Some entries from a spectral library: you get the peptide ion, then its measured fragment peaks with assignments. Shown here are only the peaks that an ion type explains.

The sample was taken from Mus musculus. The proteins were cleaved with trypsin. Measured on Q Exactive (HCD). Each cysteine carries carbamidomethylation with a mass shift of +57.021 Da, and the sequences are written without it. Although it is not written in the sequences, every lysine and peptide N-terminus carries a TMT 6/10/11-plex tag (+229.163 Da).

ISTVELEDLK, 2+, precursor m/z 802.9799
230.170;100 (whole tag)
315.260;21 (a(1))
343.254;24 (b(1))
376.276;26 (y(1))
430.287;11 (b(2))
489.360;54 (y(2))
503.339;4 (a(3))
513.324;7 (b(3)-18)
531.334;15 (b(3))
602.407;5 (a(4))
604.387;9 (y(3))
612.392;5 (b(4)-18)
630.403;9 (b(4))
733.428;5 (y(4))
759.446;19 (b(5))
846.514;7 (y(5))
872.531;6 (b(6))
975.555;5 (y(6))
1001.573;4 (b(7))
1116.599;12 (b(8))
1262.705;6 (y(9))
Match confidence: secure, 99%